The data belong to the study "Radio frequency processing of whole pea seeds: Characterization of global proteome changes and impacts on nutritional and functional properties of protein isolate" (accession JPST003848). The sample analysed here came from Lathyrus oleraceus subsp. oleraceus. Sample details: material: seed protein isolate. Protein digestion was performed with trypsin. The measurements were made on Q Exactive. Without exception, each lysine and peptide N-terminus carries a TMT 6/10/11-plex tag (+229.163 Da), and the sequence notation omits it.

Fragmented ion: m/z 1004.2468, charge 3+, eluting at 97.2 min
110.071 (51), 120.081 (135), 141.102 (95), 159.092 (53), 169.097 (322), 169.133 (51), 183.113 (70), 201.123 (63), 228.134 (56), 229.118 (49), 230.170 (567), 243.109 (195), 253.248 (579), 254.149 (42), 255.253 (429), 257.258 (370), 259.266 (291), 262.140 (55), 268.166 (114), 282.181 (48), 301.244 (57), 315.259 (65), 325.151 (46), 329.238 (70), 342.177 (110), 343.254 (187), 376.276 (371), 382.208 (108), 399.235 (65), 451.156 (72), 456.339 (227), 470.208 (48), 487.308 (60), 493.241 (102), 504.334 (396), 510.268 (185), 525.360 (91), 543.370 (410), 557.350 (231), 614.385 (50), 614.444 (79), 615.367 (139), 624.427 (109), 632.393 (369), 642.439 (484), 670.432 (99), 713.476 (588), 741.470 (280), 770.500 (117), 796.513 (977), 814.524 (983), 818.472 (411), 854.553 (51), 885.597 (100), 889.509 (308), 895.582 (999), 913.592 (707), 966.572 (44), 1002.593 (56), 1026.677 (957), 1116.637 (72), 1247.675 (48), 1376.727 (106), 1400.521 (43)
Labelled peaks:
* 895.582 = b7-H2O
* 814.524 = b6
* 796.513 = b6-H2O
* 1026.677 = b8
* 913.592 = b7
* 713.476 = b5
* 230.170 = tag ion
* 642.439 = b4
* 818.472 = y4
* 543.370 = b3
* 504.334 = y2
* 376.276 = y1
* 632.393 = y3
* 169.097 = int(PA)
* 889.509 = y5
* 456.339 = b2
* 243.109 = int(NQ)
* 343.254 = b1
* 510.268 = int(PAVNQ)
* 615.367 = y3-NH3
* 268.166 = int(PAV)
* 342.177 = int(VNQ)
* 624.427 = b4-H2O
* 382.208 = int(PAVN)
* 1376.727 = y9
* 885.597 = a7
* 141.102 = int(PA-CO)
* 525.360 = b3-H2O
* 614.444 = a4
* 1116.637 = y7
* 183.113 = int(LS-H2O)
* 315.259 = a1
* 201.123 = int(LS)
* 487.308 = y2-NH3
* 1002.593 = y6
* 228.134 = int(QV)
* 159.092 = imm. W
* 614.385 = y3-H2O
* 229.118 = int(VE)
* 1247.675 = y8
* 282.181 = int(LPA)
Assignment: LLSVATVLPAVNQVEMNLAWQQK
How sure: confident
Lower-ranked matches: nothing close
Formula: C131[13C]8H230N32[15N]2O37S | Matched intensity: 77% | Neutral mass: 3009.719 Da | Order not shown by the fragments: P9-V14